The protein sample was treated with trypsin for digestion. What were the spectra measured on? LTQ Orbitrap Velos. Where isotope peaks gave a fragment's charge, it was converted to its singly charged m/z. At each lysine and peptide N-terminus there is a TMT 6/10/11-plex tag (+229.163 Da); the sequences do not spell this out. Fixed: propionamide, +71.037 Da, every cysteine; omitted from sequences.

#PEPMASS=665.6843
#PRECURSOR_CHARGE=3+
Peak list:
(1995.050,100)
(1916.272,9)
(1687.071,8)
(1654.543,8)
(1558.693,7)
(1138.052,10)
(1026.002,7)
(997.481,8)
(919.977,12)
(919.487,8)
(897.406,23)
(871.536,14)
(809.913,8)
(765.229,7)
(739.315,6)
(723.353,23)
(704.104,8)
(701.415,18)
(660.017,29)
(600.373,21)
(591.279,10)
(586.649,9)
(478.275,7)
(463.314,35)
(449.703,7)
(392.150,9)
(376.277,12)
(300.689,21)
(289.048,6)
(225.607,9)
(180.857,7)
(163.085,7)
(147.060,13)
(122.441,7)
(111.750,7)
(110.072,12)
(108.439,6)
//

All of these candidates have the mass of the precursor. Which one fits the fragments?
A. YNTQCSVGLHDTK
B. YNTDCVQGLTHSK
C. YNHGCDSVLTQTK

Select B (YNTDCVQGLTHSK). The b and y ion matches total 1 for A, 8 for B and 1 for C.

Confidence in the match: 99%
Peak identities: 110.072 = H immonium | 300.689 = y3^2 | 376.277 = y1 | 463.314 = y2 | 600.373 = y3 | 660.017 = prec-NH3^3 | 701.415 = y4 | 723.353 = b4 | 871.536 = y6 | 897.406 = b5 | 1995.050 = prec